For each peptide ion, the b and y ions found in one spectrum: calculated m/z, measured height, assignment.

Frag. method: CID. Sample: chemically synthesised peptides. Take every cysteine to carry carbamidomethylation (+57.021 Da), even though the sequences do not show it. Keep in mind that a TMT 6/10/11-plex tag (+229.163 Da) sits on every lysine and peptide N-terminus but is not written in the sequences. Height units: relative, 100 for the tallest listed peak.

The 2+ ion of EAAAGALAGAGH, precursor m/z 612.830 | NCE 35
213.098 (Intensität 29) y2
284.135 (Intensität 8) y3
341.157 (Intensität 31) y4
359.213 (Intensität 8) b1
412.194 (Intensität 31) y5
430.250 (Intensität 8) b2
501.287 (Intensität 11) b3
525.278 (Intensität 13) y6
572.324 (Intensität 15) b4
596.315 (Intensität 4) y7
629.346 (Intensität 14) b5
653.337 (Intensität 7) y8
700.383 (Intensität 64) b6
724.374 (Intensität 7) y9
795.411 (Intensität 9) y10
813.467 (Intensität 62) b7
866.448 (Intensität 8) y11
884.504 (Intensität 67) b8
941.525 (Intensität 35) b9
1012.562 (Intensität 71) b10
1069.584 (Intensität 100) b11

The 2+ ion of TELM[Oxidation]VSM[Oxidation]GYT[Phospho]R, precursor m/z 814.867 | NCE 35
331.218 (Intensität 8) b1
356.133 (Intensität 2) y2
405.646 (Intensität 2) y6++
455.180 (Intensität 2) y7++
460.260 (Intensität 26) b2
528.698 (Intensität 1) y8++
573.345 (Intensität 14) b3
576.218 (Intensität 17) y4
585.240 (Intensität 3) y9++
649.761 (Intensität 4) y10++
720.380 (Intensität 100) b4
723.253 (Intensität 10) y5
819.448 (Intensität 10) b5
906.480 (Intensität 14) b6
909.354 (Intensität 8) y7
1053.516 (Intensität 14) b7
1056.389 (Intensität 7) y8
1110.537 (Intensität 5) b8
1169.473 (Intensität 13) y9
1273.601 (Intensität 12) b9
1298.516 (Intensität 3) y10
1454.615 (Intensität 11) b10

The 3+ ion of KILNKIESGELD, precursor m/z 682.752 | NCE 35
247.129 (Intensität 3) y2
294.218 (Intensität 6) b1++
350.760 (Intensität 9) b2++
407.302 (Intensität 12) b3++
464.323 (Intensität 6) b4++
587.428 (Intensität 6) b1
642.952 (Intensität 18) b5++
699.494 (Intensität 15) b6++
764.016 (Intensität 35) b7++
807.531 (Intensität 6) b8++
813.596 (Intensität 3) b3
836.042 (Intensität 9) b9++
900.564 (Intensität 100) b10++
927.639 (Intensität 3) b4
1233.652 (Intensität 3) y9

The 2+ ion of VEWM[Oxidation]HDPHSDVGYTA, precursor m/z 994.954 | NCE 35
458.281 (Intensität 6) b2
510.256 (Intensität 1) y5
625.283 (Intensität 3) y6
639.300 (Intensität 4) b8++
644.361 (Intensität 4) b3
682.816 (Intensität 1) b9++
712.315 (Intensität 3) y7
740.330 (Intensität 22) b10++
766.317 (Intensität 6) y13++
789.864 (Intensität 24) b11++
791.396 (Intensität 15) b4
818.375 (Intensität 16) b12++
830.838 (Intensität 3) y14++
849.374 (Intensität 6) y8
899.906 (Intensität 41) b13++
928.455 (Intensität 31) b5
946.427 (Intensität 88) y9
950.430 (Intensität 34) b14++
1043.482 (Intensität 100) b6
1061.453 (Intensität 1) y10
1140.535 (Intensität 4) b7
1198.512 (Intensität 3) y11
1277.594 (Intensität 6) b8
1479.652 (Intensität 1) b10
1531.627 (Intensität 3) y13

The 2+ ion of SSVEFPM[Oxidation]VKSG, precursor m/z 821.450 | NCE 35
503.303 (Intensität 25) b3
632.345 (Intensität 100) b4
740.418 (Intensität 50) b9++
779.414 (Intensität 100) b5
783.934 (Intensität 25) b10++
863.486 (Intensität 50) y6
1010.554 (Intensität 50) y7

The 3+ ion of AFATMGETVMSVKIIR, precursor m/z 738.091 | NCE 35
288.203 (Intensität 6) y2
301.207 (Intensität 24) b1
401.287 (Intensität 12) y3
429.310 (Intensität 6) y5++
448.276 (Intensität 24) b2
472.826 (Intensität 18) y6++
519.313 (Intensität 29) b3
538.347 (Intensität 18) y7++
587.881 (Intensität 18) y8++
620.361 (Intensität 41) b4
638.405 (Intensität 35) y9++
731.437 (Intensität 6) y11++
751.401 (Intensität 29) b5
758.545 (Intensität 18) y4
796.957 (Intensität 18) y12++
808.422 (Intensität 29) b6
847.481 (Intensität 82) y13++
857.613 (Intensität 18) y5
882.999 (Intensität 47) y14++
906.494 (Intensität 29) b13++
937.465 (Intensität 47) b7
944.645 (Intensität 41) y6
956.534 (Intensität 71) y15++
963.036 (Intensität 29) b14++
1019.578 (Intensität 100) b15++
1038.513 (Intensität 24) b8
1075.686 (Intensität 47) y7
1137.581 (Intensität 12) b9
1174.754 (Intensität 12) y8
1275.802 (Intensität 12) y9
1461.866 (Intensität 6) y11